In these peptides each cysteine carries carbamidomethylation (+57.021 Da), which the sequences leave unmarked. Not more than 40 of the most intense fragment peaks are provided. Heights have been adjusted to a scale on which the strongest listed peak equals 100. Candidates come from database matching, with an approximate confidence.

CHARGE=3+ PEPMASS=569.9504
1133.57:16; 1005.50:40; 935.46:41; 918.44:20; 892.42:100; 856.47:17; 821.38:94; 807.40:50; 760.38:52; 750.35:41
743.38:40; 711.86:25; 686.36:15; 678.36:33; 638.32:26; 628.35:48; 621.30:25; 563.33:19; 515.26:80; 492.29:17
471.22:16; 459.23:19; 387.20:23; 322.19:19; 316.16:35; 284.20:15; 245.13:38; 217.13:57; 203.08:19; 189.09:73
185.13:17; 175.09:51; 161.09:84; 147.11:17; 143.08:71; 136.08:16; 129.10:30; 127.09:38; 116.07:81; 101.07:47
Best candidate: STPFAAQIAAEDCAKK [0.99]
PTMs: only the fixed ones | Precursor error: -0.2 ppm | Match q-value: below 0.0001 | Protein's organism: Rhizobium johnstonii
Peak assignments: 101.07 = imm(Q); 129.10 = y1-H2O; 143.08 = internal AA; 147.11 = y1; 161.09 = a2; 185.13 = internal IA; 189.09 = b2; 245.13 = y4-NH3^2; 316.16 = internal PFA; 387.20 = internal PFAA; 515.26 = internal PFAAQ; 621.30 = y5; 628.35 = internal PFAAQI; 638.32 = y12^2; 711.86 = y13^2; 750.35 = y6; 760.38 = y14^2; 821.38 = y7; 892.42 = y8; 1005.50 = y9; 1133.57 = y10
Apparently also in the isolation window: AMQEDAAVFR (2+, m/z 569.27): 203.08 = b2; 322.19 = y2; 492.29 = y4; 563.33 = y5; 678.36 = y6; 807.40 = y7; 935.46 = y8

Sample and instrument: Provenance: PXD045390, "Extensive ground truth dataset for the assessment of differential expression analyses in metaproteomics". Proteolytic enzyme: trypsin. The peptide ions were fragmented by HCD; the mass spectrometer was Orbitrap Exploris 480.